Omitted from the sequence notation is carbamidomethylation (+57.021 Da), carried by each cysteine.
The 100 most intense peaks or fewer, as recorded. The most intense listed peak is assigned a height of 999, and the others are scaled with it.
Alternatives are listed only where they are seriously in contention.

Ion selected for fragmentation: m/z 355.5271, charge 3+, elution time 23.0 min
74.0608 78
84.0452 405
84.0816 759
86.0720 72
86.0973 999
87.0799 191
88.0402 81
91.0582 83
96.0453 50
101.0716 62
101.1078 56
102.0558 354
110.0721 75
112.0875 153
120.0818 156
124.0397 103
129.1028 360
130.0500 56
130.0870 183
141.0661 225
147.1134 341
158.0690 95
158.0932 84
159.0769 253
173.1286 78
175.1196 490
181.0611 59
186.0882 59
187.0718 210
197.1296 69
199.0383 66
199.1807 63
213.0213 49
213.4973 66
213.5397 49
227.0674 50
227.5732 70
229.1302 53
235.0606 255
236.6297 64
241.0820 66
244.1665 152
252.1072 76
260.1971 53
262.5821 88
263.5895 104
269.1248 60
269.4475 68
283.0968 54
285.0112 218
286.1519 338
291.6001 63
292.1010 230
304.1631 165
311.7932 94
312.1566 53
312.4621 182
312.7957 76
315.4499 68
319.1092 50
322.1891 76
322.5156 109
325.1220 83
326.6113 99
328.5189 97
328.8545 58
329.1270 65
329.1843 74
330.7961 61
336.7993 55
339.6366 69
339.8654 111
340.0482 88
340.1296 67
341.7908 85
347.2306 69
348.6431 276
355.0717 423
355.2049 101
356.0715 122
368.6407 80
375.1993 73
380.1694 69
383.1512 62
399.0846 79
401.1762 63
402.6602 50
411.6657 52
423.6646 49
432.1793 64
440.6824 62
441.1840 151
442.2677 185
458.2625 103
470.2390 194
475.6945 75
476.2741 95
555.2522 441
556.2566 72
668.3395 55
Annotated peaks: {"86.0973": "Imm-L/I", "84.0816": "Imm-K-NH3", "84.0452": "Imm-E-H2O", "129.1028": "y1-H2O", "102.0558": "Imm-E", "147.1134": "y1", "286.1519": "b5-H2O 2+", "442.2677": "b4", "130.0870": "y1-NH3", "458.2625": "y4-H2O", "476.2741": "y4", "74.0608": "y1 2+", "329.1843": "b3", "347.2306": "y3", "101.1078": "a1", "260.1971": "y2", "312.1566": "y5 2+"}
Call: KAEIM(+15.99)ESIK 99%
Chemical formula: C45H81N11O16S
Bond coverage: 6 of 8
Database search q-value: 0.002
Source protein: Structural maintenance of chromosomes protein 1A (SMC1A, Q14683)
Location: 500-508
Taxon: Homo sapiens
Measured neutral mass: 1063.559 Da

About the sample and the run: The sample was sourced from Homo sapiens. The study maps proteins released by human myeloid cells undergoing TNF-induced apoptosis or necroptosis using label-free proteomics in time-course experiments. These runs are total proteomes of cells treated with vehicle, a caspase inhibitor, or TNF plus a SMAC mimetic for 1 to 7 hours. The sample: time: 7 h; method: label-free. Proteins were subjected to digestion with trypsin. Spectra were acquired by HCD fragmentation.